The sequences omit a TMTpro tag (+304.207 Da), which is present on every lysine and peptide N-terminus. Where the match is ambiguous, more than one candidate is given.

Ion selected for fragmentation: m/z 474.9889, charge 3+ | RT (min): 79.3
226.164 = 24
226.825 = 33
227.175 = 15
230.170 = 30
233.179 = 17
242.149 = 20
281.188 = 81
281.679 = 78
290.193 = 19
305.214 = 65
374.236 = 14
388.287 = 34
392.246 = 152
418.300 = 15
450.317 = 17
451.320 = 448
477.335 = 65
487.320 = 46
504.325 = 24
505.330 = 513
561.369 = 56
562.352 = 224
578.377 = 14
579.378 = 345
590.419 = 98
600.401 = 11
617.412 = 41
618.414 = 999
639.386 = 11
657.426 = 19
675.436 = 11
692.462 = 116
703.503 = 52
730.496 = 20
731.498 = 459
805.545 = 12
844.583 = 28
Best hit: SLLLLQK [firm]
PTMs: only the fixed ones
Calculated mass: 1421.9467 Da
Cleavages seen: 6 of 6
Neutral mass: 1421.945 Da
Order not shown by the fragments: none
Fragment annotation:
226.164 = 24 (y1(2+))
226.825 = 33 (n/a)
227.175 = 15 (internal-LL)
230.170 = 30 (n/a)
233.179 = 17 (n/a)
242.149 = 20 (internal-LQ)
281.188 = 81 (n/a)
281.679 = 78 (y2-NH3(2+))
290.193 = 19 (y2(2+))
305.214 = 65 (intact tag)
374.236 = 14 (n/a)
388.287 = 34 (n/a)
392.246 = 152 (b1)
418.300 = 15 (n/a)
450.317 = 17 (n/a)
451.320 = 448 (y1)
477.335 = 65 (a2)
487.320 = 46 (b2-H2O)
504.325 = 24 (n/a)
505.330 = 513 (b2)
561.369 = 56 (y2-H2O)
562.352 = 224 (y2-NH3)
578.377 = 14 (n/a)
579.378 = 345 (y2)
590.419 = 98 (a3)
600.401 = 11 (b3-H2O)
617.412 = 41 (n/a)
618.414 = 999 (b3)
639.386 = 11 (n/a)
657.426 = 19 (n/a)
675.436 = 11 (y3-NH3)
692.462 = 116 (y3)
703.503 = 52 (a4)
730.496 = 20 (n/a)
731.498 = 459 (b4)
805.545 = 12 (y4)
844.583 = 28 (b5)

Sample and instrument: Digestion of the proteins employed trypsin. These spectra were measured on Orbitrap Fusion Lumos.